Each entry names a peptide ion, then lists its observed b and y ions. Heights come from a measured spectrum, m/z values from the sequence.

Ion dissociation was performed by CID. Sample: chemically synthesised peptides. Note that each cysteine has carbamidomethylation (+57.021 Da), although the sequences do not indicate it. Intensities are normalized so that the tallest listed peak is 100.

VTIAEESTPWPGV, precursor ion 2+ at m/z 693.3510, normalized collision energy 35
201.123	2	b2
272.160	75	y3
314.207	5	b3
385.245	8	b4
458.240	14	y4
514.287	18	b5
555.293	64	y5
643.330	85	b6
656.340	51	y6
730.362	73	b7
743.372	29	y7
831.409	21	b8
872.415	34	y8
928.462	2	b9
1001.457	14	y9
1072.495	7	y10
1114.542	100	b10
1185.579	1	y11
1211.594	1	b11
1268.616	5	b12
1286.626	1	y12

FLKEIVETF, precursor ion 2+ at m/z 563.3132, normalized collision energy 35
166.086	20	y1
259.652	1	b4^2
261.160	16	b2
267.134	69	y2
316.194	1	b5^2
365.729	1	b6^2
389.255	9	b3
396.177	33	y3
430.250	5	b7^2
433.237	1	y7^2
480.774	64	b8^2
489.779	3	y8^2
495.245	35	y4
518.297	6	b4
608.329	3	y5
631.381	72	b5
730.450	100	b6
737.372	11	y6
859.492	100	b7
865.467	40	y7
960.540	65	b8
978.551	2	y8

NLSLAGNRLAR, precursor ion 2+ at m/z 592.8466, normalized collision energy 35
175.119	20	y1
228.134	30	b2
246.156	9	y2
315.166	15	b3
315.196	15	y5^2
359.240	20	y3
379.225	11	y7^2
413.730	2	b8^2
428.250	3	b4
435.767	20	y8^2
470.272	8	b9^2
479.283	38	y9^2
499.287	14	b5
505.791	3	b10^2
515.341	7	y4
535.825	20	y10^2
556.309	7	b6
629.384	4	y5
670.352	28	b7
686.406	16	y6
757.443	21	y7
826.453	14	b8
870.527	8	y8
939.537	13	b9
957.559	14	y9
1010.574	100	b10
1070.643	1	y10

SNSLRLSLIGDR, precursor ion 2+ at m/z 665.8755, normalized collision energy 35
202.082	3	b2
289.114	4	b3
290.146	2	y2
336.195	2	b6^2
347.167	9	y3
379.711	1	b7^2
387.229	1	y7^2
402.198	2	b4
436.253	2	b8^2
460.251	10	y4
521.306	3	b10^2
521.822	14	y9^2
558.299	14	b5
565.338	10	y10^2
573.336	14	y5
578.820	1	b11^2
622.359	10	y11^2
660.367	18	y6
671.383	2	b6
758.416	7	b7
773.452	34	y7
871.500	15	b8
929.553	1	y8
984.584	30	b9
1041.605	5	b10
1042.637	3	y9
1156.632	100	b11

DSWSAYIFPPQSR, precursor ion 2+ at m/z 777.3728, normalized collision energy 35
262.151	1	y2
389.146	1	b3
390.210	1	y3
476.178	1	b4
487.262	2	y4
504.269	1	y8^2
547.215	2	b5
584.315	100	y5
676.343	2	y11^2
710.278	9	b6
719.859	1	y12^2
731.383	44	y6
823.362	23	b7
844.468	13	y7
970.430	51	b8
1007.531	14	y8
1067.483	2	b9
1078.568	2	y9
1164.536	1	b10
1165.600	3	y10
1292.595	1	b11
1379.627	1	b12
1438.711	1	y12

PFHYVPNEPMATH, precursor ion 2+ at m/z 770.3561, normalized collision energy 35
257.124	2	y2
328.162	1	y3
343.152	1	y6^2
371.190	1	b6^2
382.187	10	b3
400.174	2	y7^2
428.211	1	b7^2
459.202	1	y4
492.732	1	b8^2
498.234	1	y9^2
541.259	1	b9^2
545.251	14	b4
556.255	13	y5
642.298	1	b11^2
644.319	59	b5
648.296	43	y11^2
685.297	2	y6
692.821	2	b12^2
721.830	6	y12^2
741.372	14	b6
799.340	2	y7
855.415	1	b7
896.393	100	y8
984.457	11	b8
995.461	20	y9
1081.510	1	b9
1158.525	17	y10
1212.551	2	b10
1283.588	6	b11
1295.584	2	y11
1384.635	8	b12

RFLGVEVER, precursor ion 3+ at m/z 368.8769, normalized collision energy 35
175.119	25	y1
202.119	20	y3^2
209.134	2	b3^2
237.645	5	b4^2
266.640	41	y4^2
287.179	67	b5^2
304.162	33	y2
304.177	33	b2
316.174	16	y5^2
344.685	6	y6^2
351.700	100	b6^2
401.227	33	y7^2
401.235	33	b7^2
403.230	93	y3
417.261	6	b3
465.756	10	b8^2
474.282	100	b4
532.273	82	y4
573.351	65	b5
631.341	1	y5
688.362	1	y6
702.393	21	b6
801.446	1	y7
801.462	1	b7

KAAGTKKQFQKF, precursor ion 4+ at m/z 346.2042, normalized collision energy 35
164.603	1	b4^2
166.086	9	y1
200.139	1	b2
229.150	1	b7^3
271.836	1	b8^3
279.174	1	b6^2
285.158	2	y4^2
294.181	4	y2
318.524	2	y7^3
320.859	1	b9^3
349.187	1	y5^2
352.206	3	y8^3
363.545	2	b10^3
371.213	3	y9^3
394.893	31	y10^3
406.244	3	b11^3
413.235	22	y6^2
418.572	100	y11^3
422.240	6	y3
477.282	7	y7^2
480.785	1	b9^2
527.806	3	y8^2
544.814	13	b10^2
556.317	17	y9^2
569.308	3	y4
591.835	6	y10^2
627.354	1	y11^2
685.436	1	b7
697.367	1	y5
825.462	1	y6

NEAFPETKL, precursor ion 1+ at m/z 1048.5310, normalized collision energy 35
315.130	5	b3
361.245	9	y3
462.198	7	b4
490.287	1	y4
559.251	1	b5
587.340	100	y5
688.294	4	b6
734.408	23	y6
789.341	8	b7
805.445	30	y7
917.436	7	b8
934.488	4	y8

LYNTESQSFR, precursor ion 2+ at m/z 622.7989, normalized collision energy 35
175.119	1	y1
277.155	26	b2
312.659	1	y5^2
322.187	10	y2
377.180	1	y6^2
391.198	12	b3
409.219	25	y3
427.704	1	y7^2
484.725	13	y8^2
492.245	11	b4
537.278	14	y4
566.257	8	y9^2
621.288	1	b5
624.310	1	y5
708.320	3	b6
753.353	38	y6
836.378	10	b7
854.400	42	y7
923.411	5	b8
968.443	100	y8
1070.479	4	b9
1131.506	3	y9

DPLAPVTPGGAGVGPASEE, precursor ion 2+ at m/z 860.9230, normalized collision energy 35
277.103	1	y2
326.171	14	b3
364.135	5	y3
397.208	58	b4
435.172	1	y4
494.261	4	b5
532.225	9	y5
589.246	46	y6
593.329	47	b6
688.315	10	y7
694.377	81	b7
745.336	31	y8
791.430	6	b8
816.373	23	y9
848.451	15	b9
873.395	4	y10
905.473	8	b10
976.510	28	b11
1027.469	100	y12
1033.531	20	b12
1128.517	75	y13
1132.600	58	b13
1189.621	12	b14
1227.585	1	y14
1286.674	1	b15
1324.638	68	y15
1357.711	9	b16
1395.675	6	y16
1444.743	2	b17
1508.759	1	y17
1573.786	1	b18